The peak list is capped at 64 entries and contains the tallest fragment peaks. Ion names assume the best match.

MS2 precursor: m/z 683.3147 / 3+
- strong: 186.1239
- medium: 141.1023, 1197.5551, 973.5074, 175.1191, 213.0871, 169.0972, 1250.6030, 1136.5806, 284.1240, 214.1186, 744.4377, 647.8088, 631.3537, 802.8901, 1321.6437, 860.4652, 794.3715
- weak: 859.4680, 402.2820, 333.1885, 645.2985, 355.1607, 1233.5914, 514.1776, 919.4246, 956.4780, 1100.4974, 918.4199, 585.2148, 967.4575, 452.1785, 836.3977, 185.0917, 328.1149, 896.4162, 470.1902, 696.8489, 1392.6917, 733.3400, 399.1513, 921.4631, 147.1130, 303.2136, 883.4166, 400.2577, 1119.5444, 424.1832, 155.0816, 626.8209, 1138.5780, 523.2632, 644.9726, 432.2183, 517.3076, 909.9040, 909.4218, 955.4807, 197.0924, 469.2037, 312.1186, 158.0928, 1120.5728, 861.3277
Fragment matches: 175.12 = y1+ +R, 303.21 = y2+ +K, 402.28 = y3+ +V, 517.31 = y4+ +D, 631.35 = y5+ +N, 744.44 = y6+ +I, 859.47 = y7+ +D, 973.51 = y8+ +N, 1136.58 = y9+ +Y, 1250.60 = y10+ +N, 1321.64 = y11+ +A, 1392.69 = y12+ +A, 696.85 = y12++, 802.89 = y14++ +PD, 967.46 = y17++ +VDD, 645.30 = y17+++, 214.12 = b2+ +NV, 158.09 = y1-NH3+, 956.48 = y8-NH3+, 1119.54 = y9-NH3+, 1233.59 = y10-NH3+, 794.37 = y14-NH3++, 197.09 = b2-NH3+, 312.12 = b3-NH3+, 186.12 = a2+, 185.09 = int(DP-CO), 213.09 = int(DP), 284.12 = int(PDA), 328.11 = int(DDP), 355.16 = int(PDAA), 399.15 = int(DPDA), 469.20 = int(PDAAN)
Likeliest peptide: NVDDPDAANYNDINDVKR - almost certain, 99%
Modified residues: none
Formula: C84H130N26O34
Calculated mass: 2046.9243 Da
Precursor error: -1.0 ppm
Explained intensity: 63%
Protein: Inorganic pyrophosphatase (PPA1, Q15181)
Position in protein: 160-177
Observed mass: 2046.922 Da

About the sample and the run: This one is from Homo sapiens. Sample details: material: colon mucosa biopsy (sigmoid); clinical group: ulcerative colitis (non-inflamed tissue); method: nanoLC C18, Q Exactive Plus, positive DDA, label-free. Fragmentation technique: HCD.